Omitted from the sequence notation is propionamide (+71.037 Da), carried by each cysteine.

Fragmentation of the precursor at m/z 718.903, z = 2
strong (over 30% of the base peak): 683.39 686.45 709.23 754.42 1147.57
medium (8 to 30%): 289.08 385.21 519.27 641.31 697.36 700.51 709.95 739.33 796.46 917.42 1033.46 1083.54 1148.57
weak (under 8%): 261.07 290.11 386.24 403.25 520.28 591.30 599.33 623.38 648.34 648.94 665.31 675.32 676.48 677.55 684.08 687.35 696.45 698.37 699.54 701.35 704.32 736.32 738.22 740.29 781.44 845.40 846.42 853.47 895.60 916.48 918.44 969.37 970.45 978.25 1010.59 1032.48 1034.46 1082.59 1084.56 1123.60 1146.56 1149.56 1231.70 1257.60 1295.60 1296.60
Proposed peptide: ALEIDVLPPDINK
P(correct): 99%
Formula: C65H109N15O21
Calculated monoisotopic mass: 1435.7922 Da
Matched intensity: 23%
Bond coverage: 5 of 12
Observed mass: 1435.791 Da
Order taken from the database: A1-I4, P8-I11, N12-K13
Assignments: 261.07: y2; 623.38: b6-H2O; 641.31: b6; 665.31: y6-H2O; 683.39: y6; 709.95: precursor-H2O^2; 736.32: b7-H2O; 754.42: b7; 796.46: y7; 895.60: y8; 1010.59: y9

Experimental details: The sample was taken from Clostridioides difficile 630. For digestion, trypsin was used. For these measurements the instrument was LTQ Orbitrap Velos and fragmentation was done by CID. Fragments were measured at unit resolution, so match them within 0.5 m/z.